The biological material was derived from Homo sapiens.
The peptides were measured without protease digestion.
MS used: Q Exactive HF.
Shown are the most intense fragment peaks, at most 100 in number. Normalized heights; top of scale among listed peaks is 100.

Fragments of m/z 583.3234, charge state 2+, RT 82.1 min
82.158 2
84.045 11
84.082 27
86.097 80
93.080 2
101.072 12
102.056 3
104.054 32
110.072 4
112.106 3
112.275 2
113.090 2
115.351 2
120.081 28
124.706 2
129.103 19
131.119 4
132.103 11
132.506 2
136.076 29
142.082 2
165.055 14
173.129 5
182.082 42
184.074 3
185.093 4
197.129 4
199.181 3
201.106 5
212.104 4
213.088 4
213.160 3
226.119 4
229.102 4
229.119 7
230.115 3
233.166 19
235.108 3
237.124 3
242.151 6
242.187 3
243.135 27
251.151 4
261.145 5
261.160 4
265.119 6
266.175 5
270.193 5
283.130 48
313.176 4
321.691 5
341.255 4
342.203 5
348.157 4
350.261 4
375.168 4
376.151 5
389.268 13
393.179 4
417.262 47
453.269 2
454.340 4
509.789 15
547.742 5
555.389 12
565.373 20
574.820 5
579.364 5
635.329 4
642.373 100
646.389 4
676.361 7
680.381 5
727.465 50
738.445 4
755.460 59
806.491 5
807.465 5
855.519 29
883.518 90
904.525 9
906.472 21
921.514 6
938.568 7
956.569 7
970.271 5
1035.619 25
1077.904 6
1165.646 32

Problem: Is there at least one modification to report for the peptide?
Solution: No, none to report.

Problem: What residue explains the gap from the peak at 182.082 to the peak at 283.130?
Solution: Difference 101.048, in line with threonine (T) (residue mass 101.048).

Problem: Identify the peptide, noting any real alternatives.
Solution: RLFPQLQTY
Reliability: 0.99

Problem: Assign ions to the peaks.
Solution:
- b5+, 642.373
- b7+, 883.518
- L/I immonium, 86.097
- b6+, 755.460
- a6+, 727.465
- y2+, 283.130
- b3+, 417.262
- y1+, 182.082
- p+, 1165.646
- a7+, 855.519
- Y immonium, 136.076
- F immonium, 120.081
- internal LF-CO, 233.166
- a3+, 389.268
- Q immonium, 101.072
- Q-NH3 immonium, 84.045
- y2-H2O+, 265.119
- internal QL, 242.151
- b5++, 321.691
- b2+, 270.193
- internal PQ, 226.119
- b5-NH3++, 313.176
- y3-H2O+, 393.179
- internal LF, 261.160
- internal QT-H2O, 212.104
- internal QT, 230.115

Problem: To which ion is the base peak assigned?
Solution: What appears at m/z 642.373 is b5+, namely the first 5 residues (RLFPQ), charge 1+.

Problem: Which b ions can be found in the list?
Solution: b2, b3, b5, b6 and b7.

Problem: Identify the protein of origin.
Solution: Pleckstrin homology domain-containing family A member 7 (PLEKHA7, Q6IQ23), residues 880 to 888.